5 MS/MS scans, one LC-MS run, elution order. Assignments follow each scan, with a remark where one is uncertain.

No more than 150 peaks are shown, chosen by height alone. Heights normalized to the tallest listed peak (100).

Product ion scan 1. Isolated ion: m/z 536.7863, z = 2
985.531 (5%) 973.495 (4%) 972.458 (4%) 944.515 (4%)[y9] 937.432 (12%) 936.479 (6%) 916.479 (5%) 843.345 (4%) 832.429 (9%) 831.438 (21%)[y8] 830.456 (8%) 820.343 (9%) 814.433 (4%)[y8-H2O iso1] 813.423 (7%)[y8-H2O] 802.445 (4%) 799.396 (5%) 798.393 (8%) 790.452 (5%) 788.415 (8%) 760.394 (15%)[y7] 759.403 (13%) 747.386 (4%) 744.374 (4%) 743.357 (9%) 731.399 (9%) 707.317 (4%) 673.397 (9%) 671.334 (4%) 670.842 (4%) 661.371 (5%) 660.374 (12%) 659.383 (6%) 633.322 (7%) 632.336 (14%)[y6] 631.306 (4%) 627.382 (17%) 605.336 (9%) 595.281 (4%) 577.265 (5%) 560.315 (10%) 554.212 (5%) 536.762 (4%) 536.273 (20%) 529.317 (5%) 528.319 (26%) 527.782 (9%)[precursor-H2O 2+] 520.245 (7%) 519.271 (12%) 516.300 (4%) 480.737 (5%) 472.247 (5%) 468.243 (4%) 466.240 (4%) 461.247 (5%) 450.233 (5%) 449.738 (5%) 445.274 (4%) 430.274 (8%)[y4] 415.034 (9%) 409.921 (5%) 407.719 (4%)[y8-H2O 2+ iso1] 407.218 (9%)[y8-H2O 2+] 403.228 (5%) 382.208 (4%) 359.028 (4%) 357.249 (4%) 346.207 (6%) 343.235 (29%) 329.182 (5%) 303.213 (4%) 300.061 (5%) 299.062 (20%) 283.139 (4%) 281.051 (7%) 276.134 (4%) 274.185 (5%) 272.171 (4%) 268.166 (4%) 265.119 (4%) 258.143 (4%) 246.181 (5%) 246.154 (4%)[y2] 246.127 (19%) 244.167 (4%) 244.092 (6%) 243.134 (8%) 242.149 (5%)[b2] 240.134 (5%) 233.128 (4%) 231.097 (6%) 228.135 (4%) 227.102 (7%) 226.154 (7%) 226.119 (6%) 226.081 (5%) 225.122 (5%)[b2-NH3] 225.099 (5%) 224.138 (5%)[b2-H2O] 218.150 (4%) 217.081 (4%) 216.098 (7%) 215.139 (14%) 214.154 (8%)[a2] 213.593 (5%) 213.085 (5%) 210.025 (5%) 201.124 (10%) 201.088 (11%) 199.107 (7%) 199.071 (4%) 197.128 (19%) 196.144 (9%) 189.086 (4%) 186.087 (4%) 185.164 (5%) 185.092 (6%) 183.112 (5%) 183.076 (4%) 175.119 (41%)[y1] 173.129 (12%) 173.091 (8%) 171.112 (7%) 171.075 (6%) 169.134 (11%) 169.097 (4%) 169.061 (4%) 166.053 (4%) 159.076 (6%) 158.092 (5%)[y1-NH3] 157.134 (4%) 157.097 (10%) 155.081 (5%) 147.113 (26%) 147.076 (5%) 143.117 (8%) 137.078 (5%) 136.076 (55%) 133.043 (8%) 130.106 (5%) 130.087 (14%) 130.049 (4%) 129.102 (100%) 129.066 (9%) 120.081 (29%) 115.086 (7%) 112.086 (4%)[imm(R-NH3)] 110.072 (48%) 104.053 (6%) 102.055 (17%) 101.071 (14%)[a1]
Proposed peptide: QLAQSN[+0.9840]AIAR
Estimated confidence: 85%

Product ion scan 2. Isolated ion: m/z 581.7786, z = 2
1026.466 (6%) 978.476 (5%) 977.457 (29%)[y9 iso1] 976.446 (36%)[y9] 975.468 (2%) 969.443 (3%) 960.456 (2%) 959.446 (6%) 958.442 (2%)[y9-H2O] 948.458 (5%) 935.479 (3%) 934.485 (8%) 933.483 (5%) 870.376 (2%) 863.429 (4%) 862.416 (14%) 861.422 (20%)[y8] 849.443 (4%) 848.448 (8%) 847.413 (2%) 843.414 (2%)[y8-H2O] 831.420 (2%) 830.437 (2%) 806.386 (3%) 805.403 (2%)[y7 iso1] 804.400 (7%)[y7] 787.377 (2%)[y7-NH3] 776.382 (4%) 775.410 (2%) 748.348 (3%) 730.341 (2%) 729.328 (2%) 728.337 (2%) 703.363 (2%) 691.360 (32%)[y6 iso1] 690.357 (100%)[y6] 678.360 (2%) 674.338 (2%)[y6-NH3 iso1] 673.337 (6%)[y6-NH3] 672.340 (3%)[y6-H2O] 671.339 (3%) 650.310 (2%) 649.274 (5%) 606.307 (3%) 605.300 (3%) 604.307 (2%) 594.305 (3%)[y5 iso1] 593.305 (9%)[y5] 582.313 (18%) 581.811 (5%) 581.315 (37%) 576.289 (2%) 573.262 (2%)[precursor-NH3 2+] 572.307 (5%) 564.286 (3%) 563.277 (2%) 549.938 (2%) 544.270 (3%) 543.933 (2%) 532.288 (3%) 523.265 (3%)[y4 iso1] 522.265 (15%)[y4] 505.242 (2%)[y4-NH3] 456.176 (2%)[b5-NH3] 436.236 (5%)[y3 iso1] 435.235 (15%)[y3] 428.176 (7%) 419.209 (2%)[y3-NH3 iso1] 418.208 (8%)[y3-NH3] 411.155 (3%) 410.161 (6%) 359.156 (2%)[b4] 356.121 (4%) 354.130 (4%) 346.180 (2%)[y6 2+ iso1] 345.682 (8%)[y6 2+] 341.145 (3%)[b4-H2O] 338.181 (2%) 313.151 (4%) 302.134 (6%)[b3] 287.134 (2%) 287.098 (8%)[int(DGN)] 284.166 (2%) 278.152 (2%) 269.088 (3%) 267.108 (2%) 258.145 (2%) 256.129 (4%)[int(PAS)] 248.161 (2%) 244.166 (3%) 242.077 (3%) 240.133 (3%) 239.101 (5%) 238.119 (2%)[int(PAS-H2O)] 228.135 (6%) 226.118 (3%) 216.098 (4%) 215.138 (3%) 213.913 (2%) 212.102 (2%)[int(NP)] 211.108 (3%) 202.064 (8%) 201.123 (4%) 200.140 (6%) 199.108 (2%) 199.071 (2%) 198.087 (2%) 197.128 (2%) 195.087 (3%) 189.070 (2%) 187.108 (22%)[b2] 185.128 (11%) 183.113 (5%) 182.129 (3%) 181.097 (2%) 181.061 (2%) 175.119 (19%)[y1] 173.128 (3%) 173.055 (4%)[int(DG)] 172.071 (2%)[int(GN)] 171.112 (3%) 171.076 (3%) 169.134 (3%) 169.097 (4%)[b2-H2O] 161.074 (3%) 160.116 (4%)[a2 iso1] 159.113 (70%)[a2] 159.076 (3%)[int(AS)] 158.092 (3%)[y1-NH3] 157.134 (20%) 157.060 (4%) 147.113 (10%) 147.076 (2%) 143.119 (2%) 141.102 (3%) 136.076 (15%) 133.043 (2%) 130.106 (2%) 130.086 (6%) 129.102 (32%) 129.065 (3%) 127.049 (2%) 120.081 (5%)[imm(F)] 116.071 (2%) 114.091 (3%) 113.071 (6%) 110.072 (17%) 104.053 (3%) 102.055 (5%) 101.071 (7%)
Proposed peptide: SVDGNPASP[+15.9949]FR
Estimated confidence: 75%

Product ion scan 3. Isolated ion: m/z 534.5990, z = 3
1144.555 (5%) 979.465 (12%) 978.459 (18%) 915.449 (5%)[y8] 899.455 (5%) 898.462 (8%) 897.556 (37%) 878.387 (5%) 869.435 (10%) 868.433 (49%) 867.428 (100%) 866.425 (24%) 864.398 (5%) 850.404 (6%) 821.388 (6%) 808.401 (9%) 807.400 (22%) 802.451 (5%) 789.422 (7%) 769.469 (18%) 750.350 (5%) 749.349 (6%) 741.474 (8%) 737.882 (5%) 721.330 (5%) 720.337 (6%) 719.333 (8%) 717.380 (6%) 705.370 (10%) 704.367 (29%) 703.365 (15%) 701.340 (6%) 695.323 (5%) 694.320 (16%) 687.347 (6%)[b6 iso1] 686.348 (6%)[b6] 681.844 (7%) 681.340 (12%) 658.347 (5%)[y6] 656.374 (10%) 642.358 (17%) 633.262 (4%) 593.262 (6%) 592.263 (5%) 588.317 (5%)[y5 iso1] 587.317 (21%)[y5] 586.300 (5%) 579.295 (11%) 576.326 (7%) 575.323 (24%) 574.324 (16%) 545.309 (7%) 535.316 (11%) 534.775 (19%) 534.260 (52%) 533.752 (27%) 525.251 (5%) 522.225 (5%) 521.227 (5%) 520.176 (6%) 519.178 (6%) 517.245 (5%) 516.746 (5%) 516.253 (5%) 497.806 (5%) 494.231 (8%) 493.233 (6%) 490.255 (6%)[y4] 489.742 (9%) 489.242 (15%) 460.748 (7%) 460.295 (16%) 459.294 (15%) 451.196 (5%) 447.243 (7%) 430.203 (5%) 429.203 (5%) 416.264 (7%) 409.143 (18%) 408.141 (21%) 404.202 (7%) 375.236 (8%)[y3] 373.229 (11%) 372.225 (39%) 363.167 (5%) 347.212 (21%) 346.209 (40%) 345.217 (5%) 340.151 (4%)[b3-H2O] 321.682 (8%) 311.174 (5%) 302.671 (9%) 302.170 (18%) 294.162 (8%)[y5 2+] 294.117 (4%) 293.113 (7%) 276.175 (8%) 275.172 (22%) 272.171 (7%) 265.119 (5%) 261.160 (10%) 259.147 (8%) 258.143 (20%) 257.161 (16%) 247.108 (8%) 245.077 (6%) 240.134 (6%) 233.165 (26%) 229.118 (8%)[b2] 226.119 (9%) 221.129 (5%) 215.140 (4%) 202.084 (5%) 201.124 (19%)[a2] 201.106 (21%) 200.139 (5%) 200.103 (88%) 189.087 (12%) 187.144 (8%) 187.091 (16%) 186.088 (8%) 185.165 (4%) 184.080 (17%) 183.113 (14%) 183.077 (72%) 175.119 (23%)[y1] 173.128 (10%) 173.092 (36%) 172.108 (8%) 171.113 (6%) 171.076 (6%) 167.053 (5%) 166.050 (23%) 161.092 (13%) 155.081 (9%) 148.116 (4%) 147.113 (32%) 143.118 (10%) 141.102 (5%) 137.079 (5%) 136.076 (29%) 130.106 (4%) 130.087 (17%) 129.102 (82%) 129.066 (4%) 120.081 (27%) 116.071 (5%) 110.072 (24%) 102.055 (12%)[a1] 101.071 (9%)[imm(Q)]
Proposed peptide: EVEEAKEQAPDSLR via the M+1 peak
Estimated confidence: 45%

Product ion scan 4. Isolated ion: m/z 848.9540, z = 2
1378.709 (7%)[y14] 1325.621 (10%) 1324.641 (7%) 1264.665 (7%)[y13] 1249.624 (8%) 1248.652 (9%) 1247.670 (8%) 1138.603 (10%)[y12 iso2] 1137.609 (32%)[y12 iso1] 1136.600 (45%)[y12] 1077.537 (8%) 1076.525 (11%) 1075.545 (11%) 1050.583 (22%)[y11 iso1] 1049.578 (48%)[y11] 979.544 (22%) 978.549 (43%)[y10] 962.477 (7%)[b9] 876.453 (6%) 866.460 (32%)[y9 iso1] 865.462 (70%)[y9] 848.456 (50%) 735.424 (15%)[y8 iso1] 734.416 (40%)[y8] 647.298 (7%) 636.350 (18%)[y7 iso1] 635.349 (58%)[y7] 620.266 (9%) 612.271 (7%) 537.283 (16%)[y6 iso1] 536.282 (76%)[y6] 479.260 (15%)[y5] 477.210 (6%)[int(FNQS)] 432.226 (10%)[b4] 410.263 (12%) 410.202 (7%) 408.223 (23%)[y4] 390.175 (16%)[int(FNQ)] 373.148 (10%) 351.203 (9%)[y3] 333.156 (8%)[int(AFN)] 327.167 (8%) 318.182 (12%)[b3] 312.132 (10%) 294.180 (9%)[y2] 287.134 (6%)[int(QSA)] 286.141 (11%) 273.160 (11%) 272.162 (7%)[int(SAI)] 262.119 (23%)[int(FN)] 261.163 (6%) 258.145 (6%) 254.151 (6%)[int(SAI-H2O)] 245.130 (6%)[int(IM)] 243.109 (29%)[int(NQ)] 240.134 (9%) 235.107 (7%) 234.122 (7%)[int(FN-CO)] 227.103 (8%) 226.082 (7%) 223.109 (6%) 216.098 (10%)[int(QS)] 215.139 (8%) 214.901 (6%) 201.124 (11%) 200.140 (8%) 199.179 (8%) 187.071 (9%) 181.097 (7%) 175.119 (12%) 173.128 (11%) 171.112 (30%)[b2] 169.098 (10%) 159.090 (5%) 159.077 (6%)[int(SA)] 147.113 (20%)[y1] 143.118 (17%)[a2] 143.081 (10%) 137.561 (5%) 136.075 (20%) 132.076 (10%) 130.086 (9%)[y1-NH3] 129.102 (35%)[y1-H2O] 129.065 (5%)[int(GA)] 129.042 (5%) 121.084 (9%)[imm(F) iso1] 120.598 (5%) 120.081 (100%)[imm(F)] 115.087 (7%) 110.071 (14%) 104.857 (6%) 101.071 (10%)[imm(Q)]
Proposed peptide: VAFNQSAIMVVGAGGFK via the M+1 peak
Estimated confidence: 99%

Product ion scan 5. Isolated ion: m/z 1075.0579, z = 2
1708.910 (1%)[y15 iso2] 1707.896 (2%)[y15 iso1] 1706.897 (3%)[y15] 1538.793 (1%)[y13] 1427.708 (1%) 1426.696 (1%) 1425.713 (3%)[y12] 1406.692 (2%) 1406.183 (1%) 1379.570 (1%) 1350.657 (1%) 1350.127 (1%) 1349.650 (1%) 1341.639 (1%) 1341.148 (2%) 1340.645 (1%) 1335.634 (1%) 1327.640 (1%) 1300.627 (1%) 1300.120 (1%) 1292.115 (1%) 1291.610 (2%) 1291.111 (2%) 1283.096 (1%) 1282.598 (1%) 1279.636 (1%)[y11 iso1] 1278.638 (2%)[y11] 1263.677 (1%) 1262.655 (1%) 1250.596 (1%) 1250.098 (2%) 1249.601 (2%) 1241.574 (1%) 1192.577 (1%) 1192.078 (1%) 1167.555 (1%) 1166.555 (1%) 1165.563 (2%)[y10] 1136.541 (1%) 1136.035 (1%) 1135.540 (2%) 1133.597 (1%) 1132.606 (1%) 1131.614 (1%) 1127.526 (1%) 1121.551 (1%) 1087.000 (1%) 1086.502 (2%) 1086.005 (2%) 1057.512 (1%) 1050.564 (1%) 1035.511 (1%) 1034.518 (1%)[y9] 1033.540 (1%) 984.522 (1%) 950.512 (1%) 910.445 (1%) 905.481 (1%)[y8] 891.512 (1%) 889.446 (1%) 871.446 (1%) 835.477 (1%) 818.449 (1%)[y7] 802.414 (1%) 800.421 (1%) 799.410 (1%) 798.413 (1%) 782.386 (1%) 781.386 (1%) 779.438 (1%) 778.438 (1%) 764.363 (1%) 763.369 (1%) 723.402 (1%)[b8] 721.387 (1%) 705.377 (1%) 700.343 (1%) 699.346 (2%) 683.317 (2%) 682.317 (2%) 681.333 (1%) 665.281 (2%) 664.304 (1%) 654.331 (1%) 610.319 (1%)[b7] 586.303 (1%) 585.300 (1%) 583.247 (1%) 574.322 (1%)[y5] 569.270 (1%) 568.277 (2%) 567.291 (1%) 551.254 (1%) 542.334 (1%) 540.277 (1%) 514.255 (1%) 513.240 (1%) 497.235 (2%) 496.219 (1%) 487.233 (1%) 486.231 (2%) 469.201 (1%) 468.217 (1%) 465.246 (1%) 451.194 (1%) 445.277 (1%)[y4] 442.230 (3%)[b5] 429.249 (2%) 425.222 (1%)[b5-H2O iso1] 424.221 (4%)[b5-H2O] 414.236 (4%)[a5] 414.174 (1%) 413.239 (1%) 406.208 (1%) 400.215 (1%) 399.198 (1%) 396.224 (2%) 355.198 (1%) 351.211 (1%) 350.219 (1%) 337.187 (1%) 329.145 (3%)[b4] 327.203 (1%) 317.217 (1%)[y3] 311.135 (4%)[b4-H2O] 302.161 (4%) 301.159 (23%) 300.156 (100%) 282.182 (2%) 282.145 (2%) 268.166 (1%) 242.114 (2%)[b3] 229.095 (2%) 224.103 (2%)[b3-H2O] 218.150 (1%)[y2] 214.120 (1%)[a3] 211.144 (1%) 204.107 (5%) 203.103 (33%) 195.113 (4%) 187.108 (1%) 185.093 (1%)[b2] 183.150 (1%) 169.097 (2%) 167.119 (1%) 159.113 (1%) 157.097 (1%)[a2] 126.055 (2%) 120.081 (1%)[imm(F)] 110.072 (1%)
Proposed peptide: SPGSLPAIFIMESLMEQVAK via the M+1 peak
Estimated confidence: 90%

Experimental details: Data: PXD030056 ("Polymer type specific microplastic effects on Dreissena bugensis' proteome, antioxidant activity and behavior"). Sample origin: Dreissena rostriformis bugensis. Quagga mussels (Dreissena bugensis) were exposed for nine days to microplastic particles of polyamide, polyethylene terephthalate, polystyrene or polylactic acid, or to ground mussel shell as a natural particle control. Behaviour, antioxidant enzyme activity and the digestive gland proteome were compared between exposure groups. Conditions of this sample: material: digestive gland. Cleavage enzyme: trypsin. MS instrument: Q Exactive HF-X.